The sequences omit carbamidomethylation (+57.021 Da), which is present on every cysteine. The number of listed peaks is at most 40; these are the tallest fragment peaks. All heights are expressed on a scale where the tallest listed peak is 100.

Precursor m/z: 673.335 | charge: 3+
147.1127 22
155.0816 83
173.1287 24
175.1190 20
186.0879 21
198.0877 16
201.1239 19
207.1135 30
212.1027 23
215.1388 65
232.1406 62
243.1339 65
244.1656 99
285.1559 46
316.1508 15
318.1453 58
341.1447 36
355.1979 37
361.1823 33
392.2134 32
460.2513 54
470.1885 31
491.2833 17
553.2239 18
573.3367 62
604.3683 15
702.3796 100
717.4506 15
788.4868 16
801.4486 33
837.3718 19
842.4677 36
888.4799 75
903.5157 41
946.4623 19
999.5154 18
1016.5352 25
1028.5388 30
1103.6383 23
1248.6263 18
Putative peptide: QGVPNEETFQSVELVEGR 99%
Modifications: none | Chemical formula: C86H136N24O32 | Share of listed intensity explained: 44% | Protein: Calponin-homology (CH) domain-containing protein (cpn-3, O01542) | Position in protein: 99-116 | Taxon: Caenorhabditis elegans
Assigned peaks:
- y6, 702.38
- y8, 888.48
- y5, 573.34
- y2, 232.14
- y4, 460.25
- b3, 285.16
- int(PNE), 341.14
- y3, 361.18
- y7, 801.45
- int(PNEE), 470.19
- y9, 1016.54
- b2, 186.09
- y1, 175.12
- b8-H2O, 837.37
- y9-NH3, 999.52
- int(SVE), 316.15
Likely co-fragmented peptide: LETVDALLVTGSK [z=2] - y1 147.11, b2 243.13, y4 392.21, y5 491.28, y6 604.37, y7 717.45, y8 788.49, y9 903.52, y11 1103.64

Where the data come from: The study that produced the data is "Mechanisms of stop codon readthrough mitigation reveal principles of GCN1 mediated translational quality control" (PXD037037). The study's record names Caenorhabditis elegans and Homo sapiens. Peptides were generated by digestion with trypsin. MS/MS on Q Exactive HF, fragmentation by HCD.